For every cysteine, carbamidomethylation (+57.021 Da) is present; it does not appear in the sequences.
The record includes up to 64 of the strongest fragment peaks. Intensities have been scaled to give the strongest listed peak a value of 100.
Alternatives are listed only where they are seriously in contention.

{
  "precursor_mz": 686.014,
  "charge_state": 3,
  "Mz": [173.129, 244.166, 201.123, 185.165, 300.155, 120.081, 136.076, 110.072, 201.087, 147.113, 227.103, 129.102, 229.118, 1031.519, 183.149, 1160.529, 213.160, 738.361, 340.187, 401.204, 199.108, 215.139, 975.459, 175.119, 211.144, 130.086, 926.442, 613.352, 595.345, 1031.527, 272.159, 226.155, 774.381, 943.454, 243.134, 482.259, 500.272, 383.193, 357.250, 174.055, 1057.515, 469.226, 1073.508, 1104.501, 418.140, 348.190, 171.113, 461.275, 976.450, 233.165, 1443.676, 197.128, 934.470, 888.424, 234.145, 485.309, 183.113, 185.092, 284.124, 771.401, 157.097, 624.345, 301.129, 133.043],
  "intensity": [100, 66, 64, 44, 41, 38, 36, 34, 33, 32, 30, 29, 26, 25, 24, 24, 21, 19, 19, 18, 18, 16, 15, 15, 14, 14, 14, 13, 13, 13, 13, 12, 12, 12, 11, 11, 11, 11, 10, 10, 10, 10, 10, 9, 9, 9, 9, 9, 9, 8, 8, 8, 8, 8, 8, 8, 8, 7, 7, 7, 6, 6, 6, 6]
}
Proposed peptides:
1) TVAEVLPELESNCEQLPK (prob. 0.99)
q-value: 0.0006
Taxon: Spodoptera frugiperda
Stretches of unproven order: T1-V2, P7-L9, C13-E14
Fragment assignments:
y1-H2O+ 129.102
y1-NH3+ 130.086
imm(C(cam)) 133.043
y1+ 147.113
a2+ 173.129
b2-H2O+ 183.113
b2+ 201.123
y2-H2O+ 226.155
y2+ 244.166
b3+ 272.159
int(VAE) 300.155
int(LPE) 340.187
y3+ 357.250
b4-H2O+ 383.193
b4+ 401.204
int(CEQ) 418.140
int(PELE) 469.226
b5-H2O+ 482.259
y4+ 485.309
b5+ 500.272
b6-H2O+ 595.345
b6+ 613.352
y6+ 774.381
y7+ 888.424
y8+ 975.459
y9+ 1104.501
y12+ 1443.676

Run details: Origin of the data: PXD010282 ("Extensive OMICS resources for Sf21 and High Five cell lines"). The study's record names Spodoptera frugiperda and Trichoplusia ni. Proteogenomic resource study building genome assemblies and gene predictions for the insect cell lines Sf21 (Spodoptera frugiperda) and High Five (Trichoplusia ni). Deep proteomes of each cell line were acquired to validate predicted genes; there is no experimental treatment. The sample: strain: Sf21; material: cells; extract: tryptic peptides, high pH reversed-phase prefractionated; method: MaxQuant Andromeda peak list, HCD FTMS. Proteolysis was carried out with trypsin. Peaks come from MaxQuant's processed lists, in which most multiply charged fragments are given as 1+.